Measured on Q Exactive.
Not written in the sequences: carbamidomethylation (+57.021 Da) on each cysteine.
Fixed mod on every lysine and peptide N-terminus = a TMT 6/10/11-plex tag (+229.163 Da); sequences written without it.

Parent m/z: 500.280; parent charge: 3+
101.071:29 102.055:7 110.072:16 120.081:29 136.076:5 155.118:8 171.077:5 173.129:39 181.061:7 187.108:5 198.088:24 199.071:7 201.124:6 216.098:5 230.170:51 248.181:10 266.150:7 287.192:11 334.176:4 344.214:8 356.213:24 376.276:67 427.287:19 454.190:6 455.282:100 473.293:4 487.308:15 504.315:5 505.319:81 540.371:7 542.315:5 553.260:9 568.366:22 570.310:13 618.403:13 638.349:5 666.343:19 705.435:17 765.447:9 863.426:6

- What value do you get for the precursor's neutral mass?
  1497.818 Da, i.e. (m/z − 1.00728) × 3.

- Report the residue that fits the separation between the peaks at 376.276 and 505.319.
  The difference is 129.043, which corresponds to glutamate (E), residue mass 129.043.

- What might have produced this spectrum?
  {"GS[Phospho]VLQSIEK": "high, 99%"}

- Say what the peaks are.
  101.071 imm(Q), 102.055 imm(E), 173.129 SI-CO internal, 198.088 QS-H2O internal, 201.124 SI internal, 216.098 QS internal, 230.170 tag ion, 287.192 b1, 344.214 y4-H2O++, 356.213 b2-H3PO4, 376.276 y1, 454.190 b2, 455.282 b3-H3PO4, 487.308 y2-H2O, 505.319 y2, 553.260 b3, 568.366 b4-H3PO4, 618.403 y3, 638.349 a4, 666.343 b4, 705.435 y4, 863.426 b6-H2O

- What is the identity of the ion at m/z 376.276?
  Assignment for m/z 376.276: y1, i.e. the last residue (K), charge 1+.